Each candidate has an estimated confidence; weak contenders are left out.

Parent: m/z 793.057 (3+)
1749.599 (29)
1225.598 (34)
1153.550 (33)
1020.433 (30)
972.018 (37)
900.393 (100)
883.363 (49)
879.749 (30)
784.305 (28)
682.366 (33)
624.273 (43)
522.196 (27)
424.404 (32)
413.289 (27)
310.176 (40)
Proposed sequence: HSDGNLC(cam)VK(ac)VTDDLVC(cam)LVYK [0.90]
Bonds covered: 6 of 19
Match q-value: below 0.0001
Protein match: Signal recognition particle 9 kDa protein (SRP9, P49458)
Protein's organism: Homo sapiens
Measured neutral mass: 2376.149 Da
Order not shown by the fragments: H1-L6, K9-V10, T11-V15, C16-V18, Y19-K20
Matched peaks:
mz,ion
310.176,y2
624.273,b6
682.366,y5
784.305,b7
883.363,b8
1225.598,y10

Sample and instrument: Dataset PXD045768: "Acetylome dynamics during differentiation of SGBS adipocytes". The origin of the sample is Homo sapiens. Sample conditions: strain: SGBS; material: differentiating adipocytes (cells); treatment: adipogenic differentiation; extract: acetyl-lysine immunoaffinity enriched peptides. The protease used was trypsin. The mass spectrometer used for acquisition was Q Exactive HF.